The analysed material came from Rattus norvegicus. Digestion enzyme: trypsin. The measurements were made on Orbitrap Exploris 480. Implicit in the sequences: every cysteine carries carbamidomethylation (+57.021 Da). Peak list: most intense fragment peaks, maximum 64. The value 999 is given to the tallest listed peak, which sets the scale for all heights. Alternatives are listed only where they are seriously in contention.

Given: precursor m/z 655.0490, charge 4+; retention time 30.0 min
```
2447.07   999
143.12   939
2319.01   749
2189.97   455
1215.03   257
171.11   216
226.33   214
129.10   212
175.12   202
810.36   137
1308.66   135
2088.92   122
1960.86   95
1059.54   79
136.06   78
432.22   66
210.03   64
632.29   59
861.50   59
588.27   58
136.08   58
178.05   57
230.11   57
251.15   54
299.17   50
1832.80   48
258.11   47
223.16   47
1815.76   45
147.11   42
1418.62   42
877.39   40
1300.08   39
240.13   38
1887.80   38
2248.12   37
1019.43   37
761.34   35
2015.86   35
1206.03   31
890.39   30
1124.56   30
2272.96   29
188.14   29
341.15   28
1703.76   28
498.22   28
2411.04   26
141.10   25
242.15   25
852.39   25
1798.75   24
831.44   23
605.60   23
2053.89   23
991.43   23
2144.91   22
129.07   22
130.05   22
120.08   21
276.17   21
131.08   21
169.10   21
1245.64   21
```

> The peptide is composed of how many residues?
Number of residues: 21.

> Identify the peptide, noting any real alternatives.
GLQETQQERENEREEEAEQER
Confidence: 0.99

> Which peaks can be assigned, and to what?
y1+ = 175.12, y3+ = 432.22, y5+ = 632.29, y6+ = 761.34, y7+ = 890.39, y8+ = 1019.43, y9++ = 588.27, y11+ = 1418.62, y13+ = 1703.76, y13++ = 852.39, y14+ = 1832.80, y15+ = 1960.86, y16+ = 2088.92, y17+ = 2189.97, y18+ = 2319.01, y19+ = 2447.07, b2+ = 171.11, b3+ = 299.17, y14-NH3+ = 1815.76, y19-H2O++ = 1215.03, a2+ = 143.12, int TQ = 230.11, int LQ = 242.15, int QE = 258.11